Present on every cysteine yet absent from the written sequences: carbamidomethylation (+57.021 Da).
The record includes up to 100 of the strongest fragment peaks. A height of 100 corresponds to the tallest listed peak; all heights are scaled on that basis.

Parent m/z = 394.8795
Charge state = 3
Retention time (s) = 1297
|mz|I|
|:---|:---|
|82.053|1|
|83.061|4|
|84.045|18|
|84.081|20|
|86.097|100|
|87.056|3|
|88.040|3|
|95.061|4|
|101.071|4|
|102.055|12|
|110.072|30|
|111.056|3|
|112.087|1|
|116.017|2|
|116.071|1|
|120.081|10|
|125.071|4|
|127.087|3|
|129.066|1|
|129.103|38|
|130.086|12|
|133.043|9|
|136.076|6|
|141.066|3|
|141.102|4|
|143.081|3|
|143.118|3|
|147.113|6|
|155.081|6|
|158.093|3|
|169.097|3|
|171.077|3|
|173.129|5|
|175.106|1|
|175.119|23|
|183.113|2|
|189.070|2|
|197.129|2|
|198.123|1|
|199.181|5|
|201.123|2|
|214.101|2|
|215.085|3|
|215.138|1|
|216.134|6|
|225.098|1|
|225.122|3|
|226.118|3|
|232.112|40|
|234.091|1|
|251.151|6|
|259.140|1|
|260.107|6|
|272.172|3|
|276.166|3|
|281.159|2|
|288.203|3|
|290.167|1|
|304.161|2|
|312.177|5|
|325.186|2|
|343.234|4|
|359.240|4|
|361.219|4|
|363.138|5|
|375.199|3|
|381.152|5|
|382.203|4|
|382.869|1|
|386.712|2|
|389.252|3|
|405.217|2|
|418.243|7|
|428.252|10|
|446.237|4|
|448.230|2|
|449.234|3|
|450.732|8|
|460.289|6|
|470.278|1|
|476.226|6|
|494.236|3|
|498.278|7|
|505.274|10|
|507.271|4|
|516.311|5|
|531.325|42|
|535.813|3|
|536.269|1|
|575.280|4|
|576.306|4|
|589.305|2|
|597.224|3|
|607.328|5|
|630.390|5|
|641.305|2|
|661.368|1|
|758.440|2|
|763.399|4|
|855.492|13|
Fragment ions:
175.119 → y(1)+
361.219 → y(3)+
418.243 → y(4)+
505.274 → y(5)+
576.306 → y(6)+
470.278 → y(9)++
381.152 → b(3)+
494.236 → b(4)+
607.328 → b(5)+
304.161 → b(5)++
158.093 → y(1)-NH3+
363.138 → b(3)-H2O+
476.226 → b(4)-H2O+
589.305 → b(5)-H2O+
102.055 → a(1)+
84.045 → imm. E-H2O
86.097 → imm. L/I
87.056 → imm. N
110.072 → imm. H
112.087 → imm. R-NH3
Candidate sequences: {"ENHILASGSVR": "99%"}
Mods: none
Theoretical neutral mass: 1181.6153 Da
Explained intensity: 37%
Bonds covered: 8 of 10
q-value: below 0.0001
Protein match: Protein sidekick-1 (SDK1, Q7Z5N4)
Position in protein: 516-526
Precursor neutral mass: 1181.617 Da

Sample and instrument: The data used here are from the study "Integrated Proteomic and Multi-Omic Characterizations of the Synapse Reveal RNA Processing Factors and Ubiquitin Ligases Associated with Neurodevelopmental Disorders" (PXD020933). Species in the dataset: Homo sapiens and Mus musculus. Experimental condition: strain: hiPSC-derived induced neurons; material: induced neurons; time: 3 weeks; extract: postsynaptic density fraction. Digestion was done with trypsin. Mass spectrometer: Q Exactive. Fragmentation method: HCD.